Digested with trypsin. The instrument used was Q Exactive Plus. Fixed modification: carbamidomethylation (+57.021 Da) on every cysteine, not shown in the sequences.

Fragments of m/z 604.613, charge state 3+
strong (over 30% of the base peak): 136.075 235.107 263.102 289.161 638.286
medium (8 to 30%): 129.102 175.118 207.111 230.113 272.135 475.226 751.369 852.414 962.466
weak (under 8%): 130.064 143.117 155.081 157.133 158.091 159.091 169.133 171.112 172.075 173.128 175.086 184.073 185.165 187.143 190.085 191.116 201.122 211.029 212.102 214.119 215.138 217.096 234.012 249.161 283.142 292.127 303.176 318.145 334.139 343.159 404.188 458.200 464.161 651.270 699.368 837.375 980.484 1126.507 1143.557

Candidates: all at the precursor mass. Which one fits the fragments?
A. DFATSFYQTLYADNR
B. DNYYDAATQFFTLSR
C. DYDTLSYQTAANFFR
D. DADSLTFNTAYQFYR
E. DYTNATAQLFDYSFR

DFATSFYQTLYADNR, labeled A. The matched b and y ions number 10 for A, 1 for B, 1 for C, 1 for D and 1 for E.

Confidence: 99%
Annotation: {"a_2": 235.107, "immonium Y": 136.075, "y_5": 638.286, "y_2": 289.161, "b_2": 263.102, "y_4": 475.226, "y_7": 852.414, "y_1": 175.118, "y_6": 751.369, "y_2-17": 272.135, "int. QT": 230.113, "y_8-18": 962.466, "int. QT-18": 212.102, "int. TL-28": 187.143, "b_3": 334.139, "y_8": 980.484, "int. TL": 215.138, "b_6-18": 651.270, "int. YQ": 292.127, "y_3": 404.188, "y_1-17": 158.091, "y_4-17": 458.200, "y_9-17": 1126.507}